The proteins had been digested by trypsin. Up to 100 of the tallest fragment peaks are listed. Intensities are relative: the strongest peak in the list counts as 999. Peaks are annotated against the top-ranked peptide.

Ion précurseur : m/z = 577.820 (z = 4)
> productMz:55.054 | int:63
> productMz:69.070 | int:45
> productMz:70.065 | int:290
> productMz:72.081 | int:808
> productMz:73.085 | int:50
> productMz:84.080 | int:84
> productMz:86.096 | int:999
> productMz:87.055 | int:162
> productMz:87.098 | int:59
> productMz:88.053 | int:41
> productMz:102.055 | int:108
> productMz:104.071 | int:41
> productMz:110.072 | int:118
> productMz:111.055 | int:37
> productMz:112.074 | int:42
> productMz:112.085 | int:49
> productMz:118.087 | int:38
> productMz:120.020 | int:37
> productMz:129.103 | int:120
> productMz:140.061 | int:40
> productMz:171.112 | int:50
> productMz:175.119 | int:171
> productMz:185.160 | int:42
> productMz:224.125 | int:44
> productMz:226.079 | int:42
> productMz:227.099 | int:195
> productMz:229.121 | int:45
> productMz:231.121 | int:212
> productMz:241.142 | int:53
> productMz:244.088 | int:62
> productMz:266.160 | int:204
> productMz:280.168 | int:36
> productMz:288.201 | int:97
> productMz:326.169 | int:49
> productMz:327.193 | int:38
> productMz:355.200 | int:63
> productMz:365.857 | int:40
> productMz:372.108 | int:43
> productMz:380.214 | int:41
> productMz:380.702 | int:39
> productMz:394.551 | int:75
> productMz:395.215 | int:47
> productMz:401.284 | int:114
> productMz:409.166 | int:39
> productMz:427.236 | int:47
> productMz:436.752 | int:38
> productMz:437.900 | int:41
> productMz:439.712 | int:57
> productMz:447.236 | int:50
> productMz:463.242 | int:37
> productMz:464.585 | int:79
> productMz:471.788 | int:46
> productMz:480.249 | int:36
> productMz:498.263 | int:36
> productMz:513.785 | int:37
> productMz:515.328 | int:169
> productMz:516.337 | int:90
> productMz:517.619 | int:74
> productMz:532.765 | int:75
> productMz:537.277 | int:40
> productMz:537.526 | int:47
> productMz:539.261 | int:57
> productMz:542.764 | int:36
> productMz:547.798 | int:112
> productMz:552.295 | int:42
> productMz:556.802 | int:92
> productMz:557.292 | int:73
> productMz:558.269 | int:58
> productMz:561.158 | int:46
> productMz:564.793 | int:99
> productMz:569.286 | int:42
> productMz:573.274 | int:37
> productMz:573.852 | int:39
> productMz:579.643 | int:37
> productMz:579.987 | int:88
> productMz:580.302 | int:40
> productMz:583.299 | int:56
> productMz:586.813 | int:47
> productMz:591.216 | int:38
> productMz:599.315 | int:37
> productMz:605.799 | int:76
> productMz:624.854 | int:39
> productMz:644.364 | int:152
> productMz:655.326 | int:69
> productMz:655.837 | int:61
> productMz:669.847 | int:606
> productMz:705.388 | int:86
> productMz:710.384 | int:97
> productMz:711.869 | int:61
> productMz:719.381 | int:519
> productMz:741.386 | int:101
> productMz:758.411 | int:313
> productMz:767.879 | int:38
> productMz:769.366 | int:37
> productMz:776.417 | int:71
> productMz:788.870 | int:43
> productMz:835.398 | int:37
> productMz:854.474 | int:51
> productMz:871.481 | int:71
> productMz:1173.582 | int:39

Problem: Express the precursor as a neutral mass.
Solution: 2307.251 Da, where the mass equals 4 times (m/z − 1.00728).

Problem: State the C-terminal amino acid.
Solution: Residue: arginine (R).

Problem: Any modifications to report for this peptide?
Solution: No, nothing to report.

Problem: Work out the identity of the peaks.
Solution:
  175.119 y1
  288.201 y2
  401.284 y3
  515.328 y4
  644.364 y5
  758.411 y6
  266.160 b2
  556.802 b10^2+
  669.847 b12^2+
  719.381 b13^2+
  517.619 b14^3+
  741.386 y6-NH3
  854.474 y7-NH3
  355.200 b6-H2O^2+
  547.798 b10-H2O^2+
  171.112 int GL
  326.169 int PEV
  70.065 imm P
  72.081 imm V
  84.080 imm K-NH3
  86.096 imm L/I
  87.055 imm N
  102.055 imm E
  110.072 imm H
  112.085 imm R-NH3
  73.085 imm V 13C
  87.098 imm L/I 13C

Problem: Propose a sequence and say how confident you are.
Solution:
* KHPINHQGLSPEVLNENLLR, secure

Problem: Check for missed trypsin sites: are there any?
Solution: 1, namely after K1.

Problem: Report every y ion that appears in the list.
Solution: y1, y2, y3, y4, y5 and y6.